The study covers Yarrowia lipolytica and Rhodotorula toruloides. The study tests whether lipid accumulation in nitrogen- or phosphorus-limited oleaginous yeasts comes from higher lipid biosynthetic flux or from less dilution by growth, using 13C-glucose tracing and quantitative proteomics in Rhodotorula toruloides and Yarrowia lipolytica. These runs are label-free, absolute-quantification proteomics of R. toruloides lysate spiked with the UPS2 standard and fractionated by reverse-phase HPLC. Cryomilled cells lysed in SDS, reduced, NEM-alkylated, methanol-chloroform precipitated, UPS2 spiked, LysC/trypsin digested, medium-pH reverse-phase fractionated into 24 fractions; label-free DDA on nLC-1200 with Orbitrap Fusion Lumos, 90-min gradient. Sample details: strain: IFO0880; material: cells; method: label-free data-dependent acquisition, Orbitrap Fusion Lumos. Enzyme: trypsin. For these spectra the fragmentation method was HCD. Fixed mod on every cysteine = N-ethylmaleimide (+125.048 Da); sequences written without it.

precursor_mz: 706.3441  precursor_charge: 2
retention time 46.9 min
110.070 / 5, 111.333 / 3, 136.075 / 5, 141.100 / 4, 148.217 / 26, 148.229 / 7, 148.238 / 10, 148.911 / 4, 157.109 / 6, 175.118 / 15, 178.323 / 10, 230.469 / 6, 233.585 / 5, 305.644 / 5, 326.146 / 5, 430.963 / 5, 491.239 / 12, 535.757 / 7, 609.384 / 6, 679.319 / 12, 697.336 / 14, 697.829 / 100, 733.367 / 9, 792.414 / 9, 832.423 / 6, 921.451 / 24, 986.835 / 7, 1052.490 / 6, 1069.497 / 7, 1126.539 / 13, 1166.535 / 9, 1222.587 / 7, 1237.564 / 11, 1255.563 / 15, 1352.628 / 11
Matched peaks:
175.118	y1
491.239	y4
733.367	y6
832.423	y7
1126.539	y9
1255.563	y10
679.319	b5
792.414	b6
921.451	b7
1052.490	b8
1166.535	b9
1237.564	b10
157.109	y1-H2O
697.336	precursor-H2O^2
697.829	precursor-NH3^2
136.075	imm Y
Putative peptide: REYMVIEMNAR
Estimated confidence: 99%
Mass error: -0.8 ppm
Intensity explained: 66%
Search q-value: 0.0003
Residues whose order the peaks leave open: Y3-M4